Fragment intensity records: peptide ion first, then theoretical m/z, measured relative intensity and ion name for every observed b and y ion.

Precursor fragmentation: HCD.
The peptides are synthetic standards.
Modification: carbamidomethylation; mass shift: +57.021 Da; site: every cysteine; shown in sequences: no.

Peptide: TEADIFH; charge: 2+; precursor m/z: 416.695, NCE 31
156.077[1.000] [y1]
231.098[0.280] [b2]
303.145[0.530] [y2]
416.229[0.200] [y3]
417.162[0.020] [b4]
531.256[0.100] [y4]
602.293[0.240] [y5]
731.336[0.040] [y6]

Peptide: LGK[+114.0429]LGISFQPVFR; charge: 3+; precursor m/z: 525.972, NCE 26
171.113[0.020] [b2]
175.119[0.010] [y1]
259.658[0.160] [y4²⁺]
322.187[0.030] [y2]
323.687[0.010] [y5²⁺]
392.240[0.030] [b7²⁺]
397.221[0.020] [y6²⁺]
413.251[0.050] [b3]
421.256[0.030] [y3]
440.737[0.020] [y7²⁺]
465.774[0.030] [b8²⁺]
518.309[1.000] [y4]
525.790[0.010] [y9²⁺]
526.335[0.100] [b4]
529.803[0.060] [b9²⁺]
583.356[0.060] [b5]
646.367[0.190] [y5]
696.440[0.160] [b6]
703.401[0.010] [y11²⁺]
731.912[0.030] [y12²⁺]
783.472[0.140] [b7]
793.436[0.070] [y6]
880.468[0.070] [y7]
930.541[0.080] [b8]
1050.573[0.010] [y9]
1058.599[0.040] [b9]

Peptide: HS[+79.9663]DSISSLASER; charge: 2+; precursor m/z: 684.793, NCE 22
175.119[0.230] [y1]
304.162[0.090] [y2]
305.065[0.390] [b2]
391.194[0.250] [y3]
420.091[0.460] [b3]
462.231[0.330] [y4]
507.124[0.180] [b4]
575.315[0.130] [y5]
620.208[0.300] [b5]
662.347[0.370] [y6]
707.240[0.160] [b6]
749.379[1.000] [y7]
862.463[0.200] [y8]
949.495[0.560] [y9]
978.393[0.230] [b9]
1064.522[0.500] [y10]
1194.467[0.140] [b11]
1231.520[0.480] [y11]

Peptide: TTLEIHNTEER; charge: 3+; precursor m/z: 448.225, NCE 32
175.119[0.520] [y1]
203.103[0.370] [b2]
304.162[0.150] [y2]
393.180[1.000] [y6²⁺]
405.211[0.030] [b7²⁺]
433.204[0.070] [y3]
449.723[0.380] [y7²⁺]
514.244[0.190] [y8²⁺]
534.252[0.260] [y4]
570.786[0.510] [y9²⁺]
621.310[0.120] [y10²⁺]
648.295[0.860] [y5]
785.354[0.620] [y6]
898.438[0.230] [y7]
1027.480[0.110] [y8]

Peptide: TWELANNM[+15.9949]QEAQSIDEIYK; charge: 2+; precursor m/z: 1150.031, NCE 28
147.113[0.088] [y1]
288.134[0.676] [b2]
310.176[0.735] [y2]
417.177[1.000] [b3]
423.260[0.294] [y3]
530.261[0.147] [b4]
552.303[0.353] [y4]
601.298[0.147] [b5]
667.330[0.647] [y5]
780.414[0.294] [y6]
867.446[0.824] [y7]
941.946[0.323] [y16²⁺]
995.504[0.323] [y8]
1006.467[0.088] [y17²⁺]
1066.542[0.794] [y9]
1195.584[0.353] [y10]
1323.643[0.441] [y11]
1470.678[0.323] [y12]
1584.721[0.382] [y13]
1698.764[0.500] [y14]
1769.801[0.441] [y15]

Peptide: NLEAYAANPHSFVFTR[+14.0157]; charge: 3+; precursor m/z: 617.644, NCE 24
189.135[0.010] [y1]
228.134[0.310] [b2]
357.177[0.150] [b3]
428.214[0.060] [b4]
454.243[0.020] [y7²⁺]
502.769[0.070] [y8²⁺]
536.319[0.010] [y4]
559.791[0.070] [y9²⁺]
595.309[0.140] [y10²⁺]
630.828[0.230] [y11²⁺]
712.359[0.390] [y12²⁺]
747.878[0.690] [y13²⁺]
770.420[0.020] [y6]
812.399[1.000] [y14²⁺]
868.941[0.020] [y15²⁺]
1004.531[0.140] [y8]

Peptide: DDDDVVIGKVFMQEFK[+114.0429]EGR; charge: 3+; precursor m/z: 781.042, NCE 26
175.119[0.050] [y1]
231.061[0.140] [b2]
232.140[0.050] [y2]
346.088[0.130] [b3]
375.698[0.050] [y5²⁺]
461.115[0.410] [b4]
560.183[0.400] [b5]
603.321[0.080] [y4]
659.252[0.120] [b6]
750.389[0.180] [y5]
785.396[0.600] [y12²⁺]
841.938[0.790] [y13²⁺]
879.432[0.210] [y6]
891.472[1.000] [y14²⁺]
941.006[0.230] [y15²⁺]
998.520[0.130] [y16²⁺]
1007.490[0.180] [y7]
1056.033[0.150] [y17²⁺]
1056.521[0.200] [b10]
1138.531[0.080] [y8]
1285.599[0.100] [y9]
1384.668[0.060] [y10]

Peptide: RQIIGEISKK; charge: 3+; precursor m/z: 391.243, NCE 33
147.113[0.120] [y1]
238.166[0.010] [y4²⁺]
275.208[0.130] [y2]
285.167[0.640] [b2]
331.198[0.020] [y6²⁺]
362.240[0.310] [y3]
398.251[1.000] [b3]
475.324[0.190] [y4]
511.335[0.080] [b4]
568.357[0.190] [b5]
604.366[0.060] [y5]
661.388[0.430] [y6]
697.399[0.160] [b6]
774.472[0.040] [y7]

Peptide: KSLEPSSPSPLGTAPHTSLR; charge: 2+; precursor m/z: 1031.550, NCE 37
175.119[0.160] [y1]
216.134[0.080] [b2]
375.235[0.080] [y3]
458.261[0.340] [b4]
476.283[0.090] [y4]
575.322[0.180] [y11²⁺]
642.346[0.050] [b6]
667.365[0.070] [y13²⁺]
710.394[0.520] [y6]
729.378[0.160] [b7]
781.432[0.200] [y7]
882.479[0.110] [y8]
913.463[0.050] [b9]
939.501[0.360] [y9]
1052.585[0.060] [y10]
1149.637[0.590] [y11]
1236.670[0.150] [y12]
1333.722[0.970] [y13]
1420.754[0.200] [y14]
1507.786[0.150] [y15]
1586.817[0.110] [b16]
1604.839[1.000] [y16]
1733.882[0.050] [y17]

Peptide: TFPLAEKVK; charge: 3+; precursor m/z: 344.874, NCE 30
147.113[0.351] [y1]
246.181[0.162] [y2]
249.123[0.162] [b2]
344.224[0.054] [y6²⁺]
374.276[0.216] [y3]
392.750[0.622] [y7²⁺]
503.319[0.216] [y4]
574.356[1.000] [y5]
687.440[0.703] [y6]
784.493[0.027] [y7]